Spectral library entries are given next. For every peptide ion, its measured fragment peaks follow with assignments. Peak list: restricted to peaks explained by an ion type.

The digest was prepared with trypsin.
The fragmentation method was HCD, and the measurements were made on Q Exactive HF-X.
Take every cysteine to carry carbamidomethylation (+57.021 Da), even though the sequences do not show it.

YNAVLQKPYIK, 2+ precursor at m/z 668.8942
BEGIN PEAKS
349.155 100% = b3
278.117 81% = b2
889.562 70% = y7
136.078 63% = Y immonium
520.320 58% = y4
147.115 34% = y1
1059.671 29% = y9
988.633 28% = y8
129.104 28% = y1-H2O
648.420 22% = y5
776.483 22% = y6
448.224 16% = b4
530.340 16% = y9^2+
130.088 15% = y1-NH3
260.200 15% = y2
261.090 14% = b2-NH3
285.160 12% = internal NAV
420.230 11% = a4
242.153 10% = internal LQ
250.122 10% = a2
186.090 8% = internal NA
502.310 8% = y4-H2O
257.164 8% = internal QK
445.284 8% = y7^2+
494.818 8% = y8^2+
374.214 7% = internal PYI
261.126 6% = internal PY
143.119 5% = internal AV-CO
431.198 5% = b4-NH3
101.072 5% = Q immonium
561.306 5% = b5
171.115 5% = internal AV
423.264 4% = y3
370.249 4% = internal LQK
689.364 3% = b6
213.163 3% = internal VL
158.094 3% = internal NA-CO
331.141 3% = b3-H2O
1077.587 3% = b9
185.167 3% = internal VL-CO
578.846 3% = y10-NH3^2+
END PEAKS
Est. probability: 99%

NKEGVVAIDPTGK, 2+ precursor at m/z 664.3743
BEGIN PEAKS
402.241 100% = y4
129.104 55% = y1-H2O
956.553 47% = y10
1085.597 43% = y11
800.462 37% = y8
300.159 34% = internal AID
226.122 32% = b2-NH3
243.149 31% = b2
372.192 31% = b3
701.392 27% = y7
517.269 23% = y5
926.505 19% = b9
204.137 19% = y2
528.284 19% = b5
147.115 17% = y1
655.861 16% = p-NH3^2+
354.182 14% = b3-H2O
627.356 12% = b6
630.355 11% = y6
607.352 11% = y12^2+
612.342 10% = y6-H2O
384.229 10% = y4-H2O
899.529 8% = y9
225.139 8% = b2-H2O
355.166 7% = b3-NH3
305.187 6% = y3
1067.585 6% = y11-H2O
286.145 6% = internal EGV
655.372 6% = p-H2O^2+
811.479 6% = b8
429.216 6% = b4
698.395 6% = b7
258.148 6% = internal KE
185.131 5% = internal AI
240.138 5% = internal KE-H2O
130.088 5% = y1-NH3
500.291 5% = a5
268.132 4% = internal EGV-H2O
909.485 4% = b9-NH3
157.136 4% = internal AI-CO
414.241 4% = internal KEGV
186.127 4% = y2-H2O
511.261 3% = b5-NH3
171.115 3% = internal VA
499.260 3% = y5-H2O
229.122 3% = internal ID
END PEAKS
Est. probability: 99%